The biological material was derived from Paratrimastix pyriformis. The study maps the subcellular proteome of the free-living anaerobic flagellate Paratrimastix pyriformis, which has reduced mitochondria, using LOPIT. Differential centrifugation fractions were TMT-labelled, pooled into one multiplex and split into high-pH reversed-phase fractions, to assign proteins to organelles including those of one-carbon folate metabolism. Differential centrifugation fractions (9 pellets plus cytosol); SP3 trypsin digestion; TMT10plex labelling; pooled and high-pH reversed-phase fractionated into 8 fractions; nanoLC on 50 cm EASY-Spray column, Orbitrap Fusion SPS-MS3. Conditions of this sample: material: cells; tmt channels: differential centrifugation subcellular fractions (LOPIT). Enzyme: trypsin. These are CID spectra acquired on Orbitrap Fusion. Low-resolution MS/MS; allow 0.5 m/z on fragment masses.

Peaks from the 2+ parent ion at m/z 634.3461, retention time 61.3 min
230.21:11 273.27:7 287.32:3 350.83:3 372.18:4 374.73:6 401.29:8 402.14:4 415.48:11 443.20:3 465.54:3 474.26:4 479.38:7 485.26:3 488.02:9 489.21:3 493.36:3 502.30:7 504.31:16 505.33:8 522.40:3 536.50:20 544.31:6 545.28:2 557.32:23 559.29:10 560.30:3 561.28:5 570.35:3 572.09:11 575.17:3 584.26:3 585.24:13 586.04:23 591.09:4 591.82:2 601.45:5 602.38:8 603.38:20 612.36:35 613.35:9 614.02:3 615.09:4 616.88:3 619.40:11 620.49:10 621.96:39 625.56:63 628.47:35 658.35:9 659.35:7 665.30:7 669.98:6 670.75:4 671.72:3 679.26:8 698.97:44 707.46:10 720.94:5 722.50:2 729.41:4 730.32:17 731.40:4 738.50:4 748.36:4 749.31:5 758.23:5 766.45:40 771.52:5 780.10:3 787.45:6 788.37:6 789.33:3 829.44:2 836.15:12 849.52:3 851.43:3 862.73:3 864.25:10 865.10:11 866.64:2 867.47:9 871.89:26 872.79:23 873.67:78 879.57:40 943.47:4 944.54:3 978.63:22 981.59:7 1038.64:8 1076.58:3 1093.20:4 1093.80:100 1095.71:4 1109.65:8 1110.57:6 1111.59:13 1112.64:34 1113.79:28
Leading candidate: (tmt)-GNTTYLVDR (confident)
Modifications: a TMT 6/10/11-plex tag on the N-terminus
Chemical formula: C52[13C]4H91N14[15N]O18
Theoretical neutral mass: 1266.6771 Da
Intensity explained: 28%
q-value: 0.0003
Protein match: Exosome complex exonuclease RRP44 (PAPYR_4419, A0ABQ8ULG3)
Species: Paratrimastix pyriformis
Stretches of unproven order: Y5-L6
Peak identities: 766.45 = y_6, 867.47 = y_7 +T, 981.59 = y_8 +N, 287.32 = b_1 +(tmt)-G, 401.29 = b_2 +N, 603.38 = b_4 +TT, 879.57 = b_6 +YL, 978.63 = b_7 +V, 1093.80 = b_8 +D, 273.27 = y_2-NH3, 849.52 = y_7-H2O, 1076.58 = b_8-NH3, 474.26 = a_3, 738.50 = a_5, 625.56 = p-H2O^2